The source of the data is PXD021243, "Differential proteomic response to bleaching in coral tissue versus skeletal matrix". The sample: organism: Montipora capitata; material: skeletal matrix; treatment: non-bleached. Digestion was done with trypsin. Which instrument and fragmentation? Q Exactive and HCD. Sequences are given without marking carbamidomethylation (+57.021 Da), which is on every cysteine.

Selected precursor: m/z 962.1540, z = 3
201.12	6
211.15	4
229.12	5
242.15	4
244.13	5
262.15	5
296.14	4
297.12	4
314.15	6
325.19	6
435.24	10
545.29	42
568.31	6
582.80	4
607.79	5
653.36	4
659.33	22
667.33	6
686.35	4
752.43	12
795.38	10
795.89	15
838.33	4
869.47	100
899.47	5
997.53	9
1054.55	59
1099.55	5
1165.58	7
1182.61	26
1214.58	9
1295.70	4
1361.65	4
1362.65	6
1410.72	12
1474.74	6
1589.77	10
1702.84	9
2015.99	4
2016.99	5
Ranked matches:
* AIDKGPAVM(ox)AEDFLDIQGQPINPWSR, near certain, 99%
Chemical formula: C128H198N34O40S; Mass error: +6.1 ppm; Intensity explained: 94%; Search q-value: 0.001; Measured neutral mass: 2883.440 Da; Order taken from the database: A1-A7, A10-E11, P20-I21, P23-W24, S25-R26
Labelled peaks:
201.12	6 [internal ID-CO]
211.15	4 [internal PI]
229.12	5 [internal ID]
242.15	4 [internal IQ]
244.13	5 [internal DK]
262.15	5 [y2]
296.14	4 [?]
297.12	4 [?]
314.15	6 [internal QGQ]
325.19	6 [internal PIN]
435.24	10 [y7^2]
545.29	42 [y4]
568.31	6 [?]
582.80	4 [y10-H2O^2]
607.79	5 [b12^2]
653.36	4 [b7]
659.33	22 [y5]
667.33	6 [?]
686.35	4 [?]
752.43	12 [b8]
795.38	10 [b15^2]
795.89	15 [b15^2 13C]
838.33	4 [?]
869.47	100 [y7]
899.47	5 [b9]
997.53	9 [y8]
1054.55	59 [y9]
1099.55	5 [b11]
1165.58	7 [y10-NH3]
1182.61	26 [y10]
1214.58	9 [b12]
1295.70	4 [y11]
1361.65	4 [b13]
1362.65	6 [b13 13C]
1410.72	12 [y12]
1474.74	6 [b14]
1589.77	10 [b15]
1702.84	9 [b16]
2015.99	4 [b19]
2016.99	5 [b19 13C]